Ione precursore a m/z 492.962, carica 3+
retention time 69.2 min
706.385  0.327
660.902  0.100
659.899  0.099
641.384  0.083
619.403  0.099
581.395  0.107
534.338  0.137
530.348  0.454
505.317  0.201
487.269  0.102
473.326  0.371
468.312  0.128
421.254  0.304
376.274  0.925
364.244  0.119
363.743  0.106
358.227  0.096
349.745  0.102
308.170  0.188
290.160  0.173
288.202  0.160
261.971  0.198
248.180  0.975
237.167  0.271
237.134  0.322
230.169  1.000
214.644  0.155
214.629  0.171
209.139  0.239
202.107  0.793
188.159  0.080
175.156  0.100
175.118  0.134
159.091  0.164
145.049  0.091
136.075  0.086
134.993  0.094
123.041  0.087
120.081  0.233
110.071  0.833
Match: HVAILGDLQGPK(tmt)
Estimated confidence: 0.99
Modified residues: a TMT 6/10/11-plex tag on K12
Formula: C64[13C]4H114N17[15N]O18
Matched intensity: 54%
Bond coverage: 8 of 11
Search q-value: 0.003
Precursor neutral mass: 1475.864 Da
Peak assignments: 230.17: intact tag, 376.27: y1, 110.07: H immonium, 530.35: y3, 473.33: y2, 706.39: b7, 237.13: b2, 421.25: b4, 237.17: y2²⁺, 209.14: a2, 308.17: b3, 290.16: b3-H2O, 534.34: b5, 641.38: y4-NH3

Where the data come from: The proteins were cleaved with trypsin.